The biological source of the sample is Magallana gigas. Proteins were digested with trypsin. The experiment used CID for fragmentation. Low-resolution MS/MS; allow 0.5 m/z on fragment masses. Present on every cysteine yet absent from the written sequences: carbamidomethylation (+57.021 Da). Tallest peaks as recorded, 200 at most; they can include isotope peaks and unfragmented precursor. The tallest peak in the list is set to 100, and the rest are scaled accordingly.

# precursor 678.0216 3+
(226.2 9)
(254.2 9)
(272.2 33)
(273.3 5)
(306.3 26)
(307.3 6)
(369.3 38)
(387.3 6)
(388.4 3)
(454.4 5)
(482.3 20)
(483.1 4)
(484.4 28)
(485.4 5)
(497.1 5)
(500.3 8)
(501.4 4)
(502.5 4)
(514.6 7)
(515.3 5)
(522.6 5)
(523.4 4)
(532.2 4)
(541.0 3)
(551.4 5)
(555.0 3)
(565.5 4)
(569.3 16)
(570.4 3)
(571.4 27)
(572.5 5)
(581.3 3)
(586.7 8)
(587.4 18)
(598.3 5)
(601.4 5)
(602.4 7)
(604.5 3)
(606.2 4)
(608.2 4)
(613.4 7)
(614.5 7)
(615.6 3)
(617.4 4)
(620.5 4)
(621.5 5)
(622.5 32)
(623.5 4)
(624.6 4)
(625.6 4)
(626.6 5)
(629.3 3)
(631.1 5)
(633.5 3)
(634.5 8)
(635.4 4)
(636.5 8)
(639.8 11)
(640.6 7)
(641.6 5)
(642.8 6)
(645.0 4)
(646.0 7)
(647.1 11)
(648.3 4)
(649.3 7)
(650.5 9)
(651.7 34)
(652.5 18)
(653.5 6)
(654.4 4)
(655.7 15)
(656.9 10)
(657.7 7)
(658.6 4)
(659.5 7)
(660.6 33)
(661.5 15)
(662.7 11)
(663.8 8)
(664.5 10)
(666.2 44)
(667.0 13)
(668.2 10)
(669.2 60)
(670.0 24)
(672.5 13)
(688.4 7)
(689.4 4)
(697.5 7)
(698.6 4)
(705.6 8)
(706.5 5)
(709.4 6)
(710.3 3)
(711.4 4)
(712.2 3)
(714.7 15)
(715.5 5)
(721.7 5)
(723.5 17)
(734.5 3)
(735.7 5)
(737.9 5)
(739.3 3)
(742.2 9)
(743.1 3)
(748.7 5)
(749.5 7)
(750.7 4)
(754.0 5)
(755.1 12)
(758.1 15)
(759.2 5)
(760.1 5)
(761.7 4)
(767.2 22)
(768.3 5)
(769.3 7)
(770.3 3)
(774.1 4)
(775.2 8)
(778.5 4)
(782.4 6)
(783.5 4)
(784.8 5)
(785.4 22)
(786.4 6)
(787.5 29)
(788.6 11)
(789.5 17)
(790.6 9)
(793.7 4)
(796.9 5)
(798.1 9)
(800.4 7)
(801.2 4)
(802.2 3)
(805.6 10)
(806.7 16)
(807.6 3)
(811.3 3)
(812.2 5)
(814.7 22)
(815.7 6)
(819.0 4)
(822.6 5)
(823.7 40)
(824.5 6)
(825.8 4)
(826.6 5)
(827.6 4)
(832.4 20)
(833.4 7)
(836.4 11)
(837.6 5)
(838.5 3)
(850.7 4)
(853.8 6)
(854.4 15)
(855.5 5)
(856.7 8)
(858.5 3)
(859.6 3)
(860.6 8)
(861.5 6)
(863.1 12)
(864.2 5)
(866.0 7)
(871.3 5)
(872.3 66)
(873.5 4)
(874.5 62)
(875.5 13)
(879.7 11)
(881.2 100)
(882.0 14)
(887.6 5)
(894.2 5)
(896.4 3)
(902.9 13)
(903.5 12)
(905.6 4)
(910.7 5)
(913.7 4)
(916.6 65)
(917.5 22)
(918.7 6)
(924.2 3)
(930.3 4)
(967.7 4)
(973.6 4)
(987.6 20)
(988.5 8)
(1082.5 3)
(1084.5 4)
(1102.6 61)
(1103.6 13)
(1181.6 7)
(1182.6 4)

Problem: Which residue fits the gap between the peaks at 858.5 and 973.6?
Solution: The gap amounts to 115.1; the matching residue is aspartate (D) at residue mass 115.0.

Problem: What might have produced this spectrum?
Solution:
  NTRPLYLDAQATTSLDPR	99%

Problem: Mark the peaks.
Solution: y2 at 272.2, y4 at 500.3, y5 at 587.4, y6 at 688.4, y7 at 789.5, y8 at 860.6, b7 at 858.5, b8 at 973.6, b11 2+ at 622.5, b13 2+ at 723.5, b14 2+ at 767.2, b15 2+ at 823.7, b16 2+ at 881.2, y2-H2O at 254.2, y4-H2O at 482.3, y5-H2O at 569.3, y5-H2O 13C at 570.4, y6 13C at 689.4, y7 13C at 790.6, y8 13C at 861.5

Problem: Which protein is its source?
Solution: cysteine desulfurase (CGI_10010415, K1QKG9), residues 65 to 82 (shared; other genes: 1).